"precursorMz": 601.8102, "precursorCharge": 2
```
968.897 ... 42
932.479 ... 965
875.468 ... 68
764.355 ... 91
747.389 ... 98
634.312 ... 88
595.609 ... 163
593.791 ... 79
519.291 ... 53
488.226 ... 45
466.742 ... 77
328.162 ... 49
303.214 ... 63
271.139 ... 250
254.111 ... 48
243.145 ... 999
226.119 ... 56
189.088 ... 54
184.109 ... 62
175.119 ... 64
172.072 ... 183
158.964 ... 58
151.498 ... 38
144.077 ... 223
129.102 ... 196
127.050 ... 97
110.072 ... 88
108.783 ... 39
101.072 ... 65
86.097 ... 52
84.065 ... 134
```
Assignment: [Carbamidomethyl]-NVGQLDSEKR
Estimated confidence: 0.85
Close rivals: -
Modifications: carbamidomethylation on the N-terminus
Formula: C48H83N17O19
Monoisotopic mass: 1201.6051 Da
Error: +0.6 ppm
Intensity explained: 73%
Neutral mass: 1201.606 Da
Matched peaks:
```
968.897 ... 42 "unassigned"
932.479 ... 965 "y8"
875.468 ... 68 "y7"
764.355 ... 91 "unassigned"
747.389 ... 98 "y6"
634.312 ... 88 "y5"
595.609 ... 163 "unassigned"
593.791 ... 79 "unassigned"
519.291 ... 53 "y4"
488.226 ... 45 "unassigned"
466.742 ... 77 "y8^2"
328.162 ... 49 "b3"
303.214 ... 63 "y2"
271.139 ... 250 "b2"
254.111 ... 48 "b2-NH3"
243.145 ... 999 "a2"
226.119 ... 56 "unassigned"
189.088 ... 54 "unassigned"
184.109 ... 62 "unassigned"
175.119 ... 64 "y1"
172.072 ... 183 "b1"
158.964 ... 58 "unassigned"
151.498 ... 38 "unassigned"
144.077 ... 223 "a1"
129.102 ... 196 "unassigned"
127.050 ... 97 "unassigned"
110.072 ... 88 "unassigned"
108.783 ... 39 "unassigned"
101.072 ... 65 "imm. Q"
86.097 ... 52 "imm. L/I"
84.065 ... 134 "unassigned"
```

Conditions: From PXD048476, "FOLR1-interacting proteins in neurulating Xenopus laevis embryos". Source organism: Xenopus laevis. Proteolysis was carried out with trypsin. The mass spectrometer used for acquisition was Q Exactive.